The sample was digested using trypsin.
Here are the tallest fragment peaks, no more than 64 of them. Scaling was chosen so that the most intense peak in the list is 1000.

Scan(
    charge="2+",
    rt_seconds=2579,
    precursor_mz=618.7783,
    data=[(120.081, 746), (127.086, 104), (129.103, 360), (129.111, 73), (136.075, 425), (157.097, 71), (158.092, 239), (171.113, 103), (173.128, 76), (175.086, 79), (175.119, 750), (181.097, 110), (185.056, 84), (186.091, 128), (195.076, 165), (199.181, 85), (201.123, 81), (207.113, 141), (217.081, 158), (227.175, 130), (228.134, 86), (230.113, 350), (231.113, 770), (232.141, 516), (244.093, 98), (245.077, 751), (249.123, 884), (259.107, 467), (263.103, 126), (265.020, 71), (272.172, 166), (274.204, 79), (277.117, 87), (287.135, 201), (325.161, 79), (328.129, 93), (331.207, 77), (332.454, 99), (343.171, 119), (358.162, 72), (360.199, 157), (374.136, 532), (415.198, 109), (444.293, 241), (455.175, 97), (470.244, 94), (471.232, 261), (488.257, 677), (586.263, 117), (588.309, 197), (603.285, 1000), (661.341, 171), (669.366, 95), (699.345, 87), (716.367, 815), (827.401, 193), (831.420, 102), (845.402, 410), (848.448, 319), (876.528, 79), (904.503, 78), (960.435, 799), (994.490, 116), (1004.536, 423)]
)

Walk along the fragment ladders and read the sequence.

With a charge of 2+, the precursor at m/z 618.7783 amounts to 1235.542 Da as a neutral molecule.

y ladder as read from the C-terminus, with water plus a proton (19.018) as the base:
y1 175.119: +156.101 = R
y2 232.141: +57.022 = G
y3 360.199: +128.058 = Q
y4 488.257: +128.058 = Q
y5 603.285: +115.028 = D
y6 716.367: +113.082 = L/I
y7 845.402: +129.035 = E
y8 960.435: +115.033 = D
Remainder from the last y ion to MH+: 276.11 = a gap that fits E + F (order open)

Result: <gap 276.11>DELDQQGR, incomplete where a mass is shown. I and L are not distinguished.

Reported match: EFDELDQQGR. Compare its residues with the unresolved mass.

EF accounts for the 276.11 gap (calc. 276.111).
Its calculated mass is 1235.542 Da, and the precursor gives 1235.542.

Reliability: 99%
Annotation: [(120.081, "imm(F)"), (158.092, "y1-NH3"), (175.119, "y1"), (217.081, "int(DE-CO)"), (232.141, "y2"), (244.093, "int(DQ)"), (245.077, "int(DE)"), (249.123, "a2"), (259.107, "b2-H2O"), (263.103, "int(FD)"), (277.117, "b2"), (343.171, "y3-NH3"), (358.162, "int(DEL)"), (360.199, "y3"), (374.136, "b3-H2O"), (470.244, "y4-H2O"), (471.232, "y4-NH3"), (488.257, "y4"), (586.263, "y5-NH3"), (603.285, "y5"), (699.345, "y6-NH3"), (716.367, "y6"), (827.401, "y7-H2O"), (845.402, "y7"), (960.435, "y8")]